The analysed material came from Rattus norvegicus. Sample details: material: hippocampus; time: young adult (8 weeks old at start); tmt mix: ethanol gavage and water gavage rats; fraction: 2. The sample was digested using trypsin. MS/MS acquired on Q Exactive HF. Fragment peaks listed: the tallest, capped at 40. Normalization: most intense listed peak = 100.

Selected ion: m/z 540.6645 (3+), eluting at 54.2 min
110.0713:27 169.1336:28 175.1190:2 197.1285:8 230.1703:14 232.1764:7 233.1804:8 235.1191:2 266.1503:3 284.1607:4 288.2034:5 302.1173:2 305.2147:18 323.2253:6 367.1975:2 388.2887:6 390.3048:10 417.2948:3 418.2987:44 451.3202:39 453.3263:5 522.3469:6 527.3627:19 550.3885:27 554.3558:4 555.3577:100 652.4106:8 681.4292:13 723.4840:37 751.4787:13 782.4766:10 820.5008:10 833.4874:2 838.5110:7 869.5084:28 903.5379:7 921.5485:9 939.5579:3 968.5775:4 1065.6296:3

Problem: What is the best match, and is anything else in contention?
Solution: [TMTpro]-IHPVSTMVK[TMTpro] (99%)

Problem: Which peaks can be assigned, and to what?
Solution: 451.3202 (y1+ +K[TMTpro]); 550.3885 (y2+ +V); 681.4292 (y3+ +M); 782.4766 (y4+ +T); 869.5084 (y5+ +S); 968.5775 (y6+ +V); 1065.6296 (y7+ +P); 418.2987 (b1+ +[TMTpro]-I); 555.3577 (b2+ +H); 652.4106 (b3+ +P); 751.4787 (b4+ +V); 838.5110 (b5+ +S); 939.5579 (b6+ +T); 820.5008 (b5-H2O+); 921.5485 (b6-H2O+); 390.3048 (a1+); 527.3627 (a2+); 723.4840 (a4+); 169.1336 (int PV-CO); 197.1285 (int PV); 235.1191 (int HP); 266.1503 (int PVS-H2O); 284.1607 (int PVS); 110.0713 (imm H); 305.2147 (whole tag)

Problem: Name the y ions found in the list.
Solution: y1, y2, y3, y4, y5, y6 and y7.

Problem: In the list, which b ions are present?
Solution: b1, b2, b3, b4, b5 and b6.

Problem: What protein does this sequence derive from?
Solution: L-lactate dehydrogenase B chain (Ldhb, P42123), residues 271 to 279.